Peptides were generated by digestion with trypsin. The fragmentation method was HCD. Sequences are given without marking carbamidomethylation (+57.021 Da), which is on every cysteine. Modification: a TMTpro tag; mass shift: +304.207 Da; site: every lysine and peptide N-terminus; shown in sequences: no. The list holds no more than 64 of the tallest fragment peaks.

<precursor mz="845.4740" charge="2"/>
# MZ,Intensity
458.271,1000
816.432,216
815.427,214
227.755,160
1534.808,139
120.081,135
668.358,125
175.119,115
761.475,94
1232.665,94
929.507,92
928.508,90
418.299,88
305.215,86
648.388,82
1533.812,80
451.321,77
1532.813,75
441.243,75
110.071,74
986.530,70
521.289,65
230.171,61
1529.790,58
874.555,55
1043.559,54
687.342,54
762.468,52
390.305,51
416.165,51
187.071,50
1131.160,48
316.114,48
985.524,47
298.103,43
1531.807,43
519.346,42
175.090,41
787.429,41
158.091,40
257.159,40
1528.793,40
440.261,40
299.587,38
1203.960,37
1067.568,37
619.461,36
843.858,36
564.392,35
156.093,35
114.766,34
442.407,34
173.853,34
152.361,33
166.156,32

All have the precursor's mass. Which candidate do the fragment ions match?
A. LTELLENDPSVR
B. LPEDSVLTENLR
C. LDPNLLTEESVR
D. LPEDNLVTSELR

A (LTELLENDPSVR).

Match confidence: confident
Peaks accounted for:
y4: 458.271
y1: 175.119
b4: 761.475
b8: 1232.665
b1: 418.299
intact tag: 305.215
b3: 648.388
y4-NH3: 441.243
b5: 874.555
y6: 687.342
a1: 390.305
b2: 519.346
y1-NH3: 158.091
y2-NH3: 257.159
y4-H2O: 440.261